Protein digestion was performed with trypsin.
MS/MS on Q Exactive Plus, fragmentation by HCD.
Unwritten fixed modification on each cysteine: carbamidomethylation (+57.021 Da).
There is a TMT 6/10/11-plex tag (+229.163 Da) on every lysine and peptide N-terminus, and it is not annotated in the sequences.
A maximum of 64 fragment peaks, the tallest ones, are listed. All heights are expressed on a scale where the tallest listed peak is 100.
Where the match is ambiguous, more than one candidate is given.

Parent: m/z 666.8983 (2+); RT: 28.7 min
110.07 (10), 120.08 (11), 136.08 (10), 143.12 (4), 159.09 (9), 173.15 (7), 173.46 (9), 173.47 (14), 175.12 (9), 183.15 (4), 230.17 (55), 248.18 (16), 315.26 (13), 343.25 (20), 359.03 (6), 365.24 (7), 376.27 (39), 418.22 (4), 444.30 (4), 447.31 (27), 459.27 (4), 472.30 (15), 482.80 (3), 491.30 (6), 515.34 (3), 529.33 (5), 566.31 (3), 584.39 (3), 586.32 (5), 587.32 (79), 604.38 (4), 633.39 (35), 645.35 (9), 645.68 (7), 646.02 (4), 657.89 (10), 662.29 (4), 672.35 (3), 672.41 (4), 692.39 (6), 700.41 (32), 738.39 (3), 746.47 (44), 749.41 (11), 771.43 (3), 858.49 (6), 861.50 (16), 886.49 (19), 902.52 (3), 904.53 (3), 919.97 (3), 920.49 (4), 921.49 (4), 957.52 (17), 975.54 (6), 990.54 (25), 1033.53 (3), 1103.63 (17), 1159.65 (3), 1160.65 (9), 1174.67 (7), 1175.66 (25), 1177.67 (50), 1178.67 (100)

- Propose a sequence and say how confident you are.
  LEDIWAK
Est. probability: 99%

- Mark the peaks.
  {"immonium W": 159.09, "intact tag": 230.17, "a1": 315.26, "b1": 343.25, "y1": 376.27, "a2": 444.30, "y2": 447.31, "b2": 472.30, "b3": 587.32, "y3": 633.39, "precursor-H2O++": 657.89, "a4": 672.41, "b4": 700.41, "y4": 746.47, "a5": 858.49, "y5": 861.50, "b5": 886.49, "b6": 957.52, "y6": 990.54}

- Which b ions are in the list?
  b1, b2, b3, b4, b5 and b6.

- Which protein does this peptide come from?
  Hydrolase-like protein (CTHT_0010860, G0S0Q4, Chaetomium thermophilum), residues 401 to 407.

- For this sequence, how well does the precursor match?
  We calculate m/z 666.9000, so the error is -2.6 ppm.